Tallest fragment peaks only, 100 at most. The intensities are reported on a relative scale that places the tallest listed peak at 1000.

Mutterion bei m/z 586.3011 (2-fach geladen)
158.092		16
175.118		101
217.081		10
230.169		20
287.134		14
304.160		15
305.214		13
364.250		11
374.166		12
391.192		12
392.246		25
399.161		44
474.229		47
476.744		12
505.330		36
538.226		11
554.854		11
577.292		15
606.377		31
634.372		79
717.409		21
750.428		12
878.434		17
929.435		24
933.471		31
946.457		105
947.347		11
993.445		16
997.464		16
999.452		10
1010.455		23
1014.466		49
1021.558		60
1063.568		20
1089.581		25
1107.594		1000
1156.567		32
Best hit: (tmtpro)-SLEM(ox)SER, probability 99%
Molecular formula: C41[13C]7H83N11[15N]2O18S; Error: +0.1 ppm; Backbone bonds with an ion: 6 of 6; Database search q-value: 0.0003; From protein: cAMP-dependent protein kinase type II-alpha regulatory subunit (Prkar2a, P12367); Observed mass: 1170.588 Da; Order taken from the database: none
Fragment ions:
y1: 175.118
b3: 634.372
y4-64: 474.229
b2: 505.330
a3: 606.377
b1: 392.246
b4-64: 717.409
y1-17: 158.092
y2: 304.160
precursor-18^2: 577.292
y2-17: 287.134
intact tag: 305.214
y3-17: 374.166
y3: 391.192
a1: 364.250
y4: 538.226

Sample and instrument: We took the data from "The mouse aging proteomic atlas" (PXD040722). The biological source of the sample is Mus musculus. Peptides were produced with trypsin as the protease. Run on Orbitrap Fusion Lumos.